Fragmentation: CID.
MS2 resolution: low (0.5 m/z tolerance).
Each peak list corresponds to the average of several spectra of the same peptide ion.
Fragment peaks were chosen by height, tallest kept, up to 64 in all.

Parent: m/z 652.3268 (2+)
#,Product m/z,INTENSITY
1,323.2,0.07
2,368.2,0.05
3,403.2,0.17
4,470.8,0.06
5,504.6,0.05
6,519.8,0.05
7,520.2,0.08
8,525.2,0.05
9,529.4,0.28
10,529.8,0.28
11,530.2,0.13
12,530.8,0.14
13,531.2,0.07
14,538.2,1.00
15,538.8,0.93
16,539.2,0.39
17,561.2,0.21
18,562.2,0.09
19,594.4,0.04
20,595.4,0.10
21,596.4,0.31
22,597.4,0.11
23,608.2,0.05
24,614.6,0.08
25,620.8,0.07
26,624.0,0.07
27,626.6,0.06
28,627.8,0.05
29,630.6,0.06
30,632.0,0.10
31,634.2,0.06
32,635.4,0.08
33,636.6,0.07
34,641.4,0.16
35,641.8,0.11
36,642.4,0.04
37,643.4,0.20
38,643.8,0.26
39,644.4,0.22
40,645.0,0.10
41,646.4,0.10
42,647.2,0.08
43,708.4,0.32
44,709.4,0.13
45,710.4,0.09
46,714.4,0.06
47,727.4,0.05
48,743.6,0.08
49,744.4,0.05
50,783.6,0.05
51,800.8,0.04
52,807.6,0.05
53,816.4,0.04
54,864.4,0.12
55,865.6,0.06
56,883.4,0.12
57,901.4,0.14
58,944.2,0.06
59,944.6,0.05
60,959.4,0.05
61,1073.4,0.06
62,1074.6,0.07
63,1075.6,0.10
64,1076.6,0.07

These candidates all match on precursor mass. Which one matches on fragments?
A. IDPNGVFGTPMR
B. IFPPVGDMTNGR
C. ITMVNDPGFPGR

Candidate A. Match counts for b and y ions: 13 for A, 1 for B and 2 for C.

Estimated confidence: firm
Marked peaks: 403.2 = y(3), 538.2 = y(10) 2+, 561.2 = y(5), 562.2 = y(5) isotope, 596.4 = b(6), 597.4 = b(6) isotope, 643.4 = precursor-H2O 2+, 708.4 = y(6), 709.4 = y(6) isotope, 743.6 = b(7), 744.4 = b(7) isotope, 864.4 = y(8), 865.6 = y(8) isotope, 883.4 = b(9)-H2O, 901.4 = b(9), 1075.6 = y(10), 1076.6 = y(10) isotope